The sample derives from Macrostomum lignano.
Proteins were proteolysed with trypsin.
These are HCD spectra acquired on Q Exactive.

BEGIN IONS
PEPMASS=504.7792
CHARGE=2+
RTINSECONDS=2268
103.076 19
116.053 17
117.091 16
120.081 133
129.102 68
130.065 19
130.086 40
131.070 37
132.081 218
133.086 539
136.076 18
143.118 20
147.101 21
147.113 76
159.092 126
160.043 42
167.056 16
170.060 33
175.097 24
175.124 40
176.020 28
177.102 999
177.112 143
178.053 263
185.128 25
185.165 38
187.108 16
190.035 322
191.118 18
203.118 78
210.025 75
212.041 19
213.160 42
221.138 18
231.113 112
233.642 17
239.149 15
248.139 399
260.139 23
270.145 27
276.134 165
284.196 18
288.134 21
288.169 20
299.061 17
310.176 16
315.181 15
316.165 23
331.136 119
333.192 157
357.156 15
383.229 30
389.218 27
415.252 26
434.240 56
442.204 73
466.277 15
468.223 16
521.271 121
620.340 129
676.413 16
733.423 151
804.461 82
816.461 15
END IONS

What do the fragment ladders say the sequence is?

From precursor m/z 504.7792 and charge 2+, the neutral mass comes to 1007.544 Da.

y ladder from the C-terminus, baseline water + proton = 19.018:
y1 147.113: +128.095 = K
y2 333.192: +186.079 = W
y3 434.240: +101.048 = T
y4 521.271: +87.031 = S
y5 620.340: +99.069 = V
y6 733.423: +113.083 = L/I
y7 804.461: +71.038 = A
How far from the last y ion to MH+? 204.09 = F with the terminal +57.02

Stepping through the b ions from the N-terminus, beginning from a proton (1.007):
b2 276.134: +275.127 = a gap that could be F + Q, or K + M(+15.99)
b3 389.218: +113.084 = L/I

With a calculated mass of 1007.544 Da, (cam)-FAIVSTWK is the matched peptide. The masses do not tell L from I, so that choice is not read from the ladders.

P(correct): 85%
Ions assigned:
* 147.113 = y1+
* 333.192 = y2+
* 434.240 = y3+
* 521.271 = y4+
* 620.340 = y5+
* 733.423 = y6+
* 804.461 = y7+
* 276.134 = b2+
* 389.218 = b3+
* 129.102 = y1-H2O+
* 130.086 = y1-NH3+
* 315.181 = y2-H2O+
* 316.165 = y2-NH3+
* 177.102 = a1+
* 248.139 = a2+
* 185.128 = internal-AI
* 185.165 = internal-IV-CO
* 187.108 = internal-VS
* 213.160 = internal-IV
* 260.139 = internal-TW-CO
* 284.196 = internal-AIV
* 288.134 = internal-TW
* 120.081 = Imm-F
* 159.092 = Imm-W